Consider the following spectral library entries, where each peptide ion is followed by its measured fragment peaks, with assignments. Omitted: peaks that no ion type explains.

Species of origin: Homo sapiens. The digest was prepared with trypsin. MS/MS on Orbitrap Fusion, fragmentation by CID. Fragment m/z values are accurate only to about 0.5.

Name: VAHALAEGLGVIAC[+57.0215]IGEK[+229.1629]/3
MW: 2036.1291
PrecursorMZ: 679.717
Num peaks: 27
376.23 27 y1
377.25 5 y1 M+1
505.23 33 y2
506.19 4 y2 M+1
509.96 15 b11^2
544.31 14 y3-18
545.40 6 y3-18 M+1
562.27 100 y3
566.45 12 b12^2
601.91 23 b13^2
657.33 4 y4-18
675.35 14 y4
682.07 10 b14^2
738.57 70 b15^2
767.13 45 b16^2
831.55 47 b17^2
835.39 23 y5
836.45 6 y5 M+1
862.40 4 b9
906.42 17 y6
907.50 6 y6 M+1
919.39 5 b10
1018.50 13 b11
1019.48 10 y7
1131.60 8 b12
1202.61 8 b13
1203.64 4 b13 M+1
Estimated confidence: 99%